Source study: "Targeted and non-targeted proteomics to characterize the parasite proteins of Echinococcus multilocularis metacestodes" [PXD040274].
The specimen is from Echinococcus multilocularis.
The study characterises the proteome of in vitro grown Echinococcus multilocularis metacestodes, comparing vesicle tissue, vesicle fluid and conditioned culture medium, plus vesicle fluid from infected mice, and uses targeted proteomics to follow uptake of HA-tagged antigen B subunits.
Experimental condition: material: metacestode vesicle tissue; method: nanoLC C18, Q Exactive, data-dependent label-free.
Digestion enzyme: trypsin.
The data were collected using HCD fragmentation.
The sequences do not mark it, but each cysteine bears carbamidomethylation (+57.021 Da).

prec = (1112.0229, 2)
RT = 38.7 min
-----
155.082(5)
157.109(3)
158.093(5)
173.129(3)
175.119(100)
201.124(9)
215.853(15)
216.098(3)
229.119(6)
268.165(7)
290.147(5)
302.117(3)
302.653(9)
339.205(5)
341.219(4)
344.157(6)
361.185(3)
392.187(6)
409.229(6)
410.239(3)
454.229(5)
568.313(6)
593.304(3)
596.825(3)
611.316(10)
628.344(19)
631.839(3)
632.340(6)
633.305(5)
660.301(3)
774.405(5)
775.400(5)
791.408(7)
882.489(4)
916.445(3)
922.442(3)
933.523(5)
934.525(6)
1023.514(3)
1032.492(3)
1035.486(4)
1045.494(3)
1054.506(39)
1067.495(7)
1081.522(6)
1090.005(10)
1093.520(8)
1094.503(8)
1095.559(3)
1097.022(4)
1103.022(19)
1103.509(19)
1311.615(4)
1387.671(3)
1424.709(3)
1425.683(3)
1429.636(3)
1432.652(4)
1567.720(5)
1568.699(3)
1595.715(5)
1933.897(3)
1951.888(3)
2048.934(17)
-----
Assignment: unassigned
Measured neutral mass: 2222.031 Da